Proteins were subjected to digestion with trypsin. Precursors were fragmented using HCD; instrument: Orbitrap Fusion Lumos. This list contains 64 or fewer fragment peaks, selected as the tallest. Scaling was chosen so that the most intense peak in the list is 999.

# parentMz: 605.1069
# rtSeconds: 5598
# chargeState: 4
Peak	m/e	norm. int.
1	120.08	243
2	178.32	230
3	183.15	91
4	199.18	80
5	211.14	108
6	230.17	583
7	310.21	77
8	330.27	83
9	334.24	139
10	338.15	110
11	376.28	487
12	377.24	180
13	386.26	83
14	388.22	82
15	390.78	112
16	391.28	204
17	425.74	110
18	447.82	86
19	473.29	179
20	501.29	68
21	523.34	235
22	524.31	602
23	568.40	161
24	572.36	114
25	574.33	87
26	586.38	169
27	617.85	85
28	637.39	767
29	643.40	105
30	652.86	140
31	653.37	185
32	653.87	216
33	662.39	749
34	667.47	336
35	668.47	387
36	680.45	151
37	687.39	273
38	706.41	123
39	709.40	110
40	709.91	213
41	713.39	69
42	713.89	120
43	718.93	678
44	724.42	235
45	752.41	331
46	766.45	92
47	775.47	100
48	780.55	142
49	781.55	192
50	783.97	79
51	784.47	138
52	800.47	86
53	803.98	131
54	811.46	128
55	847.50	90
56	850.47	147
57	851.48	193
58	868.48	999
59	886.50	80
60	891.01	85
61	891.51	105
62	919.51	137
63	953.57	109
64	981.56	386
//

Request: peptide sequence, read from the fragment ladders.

Given a precursor m/z of 605.1069 and a charge of 4+, the neutral mass equals 2416.398 Da.

y series read C-terminus first; origin at water plus a proton (19.018):
y1 376.28: +357.26 = K(+229.16)
y2 523.34: +147.06 = F
y4 752.41: +229.07 = maybe D + N; order not shown
y5 851.48: +99.07 = V
End of the y ladder to MH+: 1565.93 = an open gap

Reading from the N-terminal end, the b series starts at a proton (1.007):
b1 377.24: +376.23 = F with the terminal +229.16
b2 524.31: +147.07 = F
b3 637.39: +113.08 = L/I
b4 724.42: +87.03 = S
b5 811.46: +87.04 = S
b6 868.48: +57.02 = G
b7 981.56: +113.08 = L/I

Across the two ladders, b 981.56 to the complement of y 851.48: 585.37 = an open gap

Putting the steps together: (+229.16)-FFLSSGL<gap 585.37>V<gap 229.07>FK(+229.16). This is not a full sequence. Mass does not tell L from I, so L stands for either.

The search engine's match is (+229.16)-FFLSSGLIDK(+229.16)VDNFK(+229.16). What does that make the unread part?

585.37 Da is IDK(+229.16), whose residues add up to 585.369.
229.07 Da is DN, whose residues add up to 229.070.
Its calculated mass is 2416.397 Da, and the precursor gives 2416.398.

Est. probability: 99%
Fragment annotation: y1 at 376.28 | y2 at 523.34 | y4 at 752.41 | y5 at 851.48 | y7(2+) at 662.39 | y8(2+) at 718.93 | y9(2+) at 775.47 | y10(2+) at 803.98 | y11(2+) at 847.50 | b1 at 377.24 | b2 at 524.31 | b3 at 637.39 | b4 at 724.42 | b5 at 811.46 | b6 at 868.48 | b7 at 981.56 | b10(2+) at 783.97 | b12(2+) at 891.01 | y7-NH3(2+) at 653.87 | b4-H2O at 706.41 | b6-H2O at 850.47 | a7 at 953.57 | int(DK(+229.16)) at 473.29 | int(DK(+229.16)V) at 572.36 | int(IDK(+229.16)) at 586.38 | imm(F) at 120.08 | intact tag at 230.17 | b10(2+)+i at 784.47 | b12(2+)+i at 891.51